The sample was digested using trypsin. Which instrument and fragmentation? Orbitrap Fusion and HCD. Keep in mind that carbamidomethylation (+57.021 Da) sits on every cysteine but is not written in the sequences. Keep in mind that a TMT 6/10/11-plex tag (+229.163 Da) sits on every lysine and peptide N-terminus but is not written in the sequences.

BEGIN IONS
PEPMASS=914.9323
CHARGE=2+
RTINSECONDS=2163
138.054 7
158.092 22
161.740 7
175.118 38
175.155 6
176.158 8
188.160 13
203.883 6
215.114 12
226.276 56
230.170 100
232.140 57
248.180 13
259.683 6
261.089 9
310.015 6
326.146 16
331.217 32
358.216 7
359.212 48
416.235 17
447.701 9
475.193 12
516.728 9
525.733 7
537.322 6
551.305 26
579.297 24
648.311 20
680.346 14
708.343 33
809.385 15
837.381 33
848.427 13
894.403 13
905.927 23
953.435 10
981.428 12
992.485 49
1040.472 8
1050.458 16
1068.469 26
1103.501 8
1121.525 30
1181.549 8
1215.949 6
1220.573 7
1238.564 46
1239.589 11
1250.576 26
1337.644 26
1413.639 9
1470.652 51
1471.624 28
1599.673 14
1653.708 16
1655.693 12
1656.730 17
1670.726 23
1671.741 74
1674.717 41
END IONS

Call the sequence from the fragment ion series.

With m/z 914.9323 and charge 2+, the precursor has a neutral mass of 1827.850 Da.

The y series is read from the C-terminus and starts from water plus a proton (19.018):
y1 175.118: +156.100 = R
y2 232.140: +57.022 = G
y(n) 648.311: +416.171 = a gap, not read here
y(n) 848.427: +200.116 = a gap (could be L/I + S, or T + V, in either order)
y(n) 992.485: +144.058 = a gap (could be G + S, in either order)
y(n) 1121.525: +129.040 = E
y(n) 1250.576: +129.051 = E
y(n) 1413.639: +163.063 = Y
y(n) 1470.652: +57.013 = G
From the last y ion to the whole peptide (MH+): 358.21 = E with the terminal +229.16

b ladder from the N-terminus, baseline proton = 1.007:
b1 359.212: +358.205 = E with the terminal +229.16
b2 416.235: +57.023 = G
b3 579.297: +163.062 = Y
b4 708.343: +129.046 = E
b5 837.381: +129.038 = E
b6 894.403: +57.022 = G
b7 981.428: +87.025 = S
b8 1068.469: +87.041 = S
b9 1181.549: +113.080 = L/I
b10 1238.564: +57.015 = G
b11 1337.644: +99.080 = V

The complement of y 232.140 lies 260.08 from b 1337.644: a gap (could be E + M, in either order)

From these steps alone: EGYEEGSSLGV[gap 260.08]GR. Each L may be isoleucine.

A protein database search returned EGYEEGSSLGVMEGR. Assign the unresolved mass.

260.08: ME, 260.083 by calculation
The whole peptide comes to 1827.851 Da, against 1827.850 measured.

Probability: 0.99
Marked peaks: 230.170 [cleaved tag]; 232.140 [y2]; 1470.652 [y14]; 992.485 [y10]; 359.212 [b1]; 1238.564 [b10]; 175.118 [y1]; 837.381 [b5]; 708.343 [b4]; 331.217 [a1]; 1121.525 [y11]; 551.305 [a3]; 1068.469 [b8]; 1250.576 [y12]; 1337.644 [b11]; 579.297 [b3]; 905.927 [p-H2O²⁺]; 158.092 [y1-NH3]; 648.311 [y6]; 416.235 [b2]; 1050.458 [b8-H2O]; 809.385 [a5]; 680.346 [a4]; 848.427 [y8]; 894.403 [b6]; 981.428 [b7]; 215.114 [y2-NH3]; 475.193 [y4-NH3]; 953.435 [a7]; 1413.639 [y13]; 261.089 [int(ME)]; 1103.501 [y11-H2O]; 1181.549 [b9]; 1040.472 [a8]; 1220.573 [b10-H2O]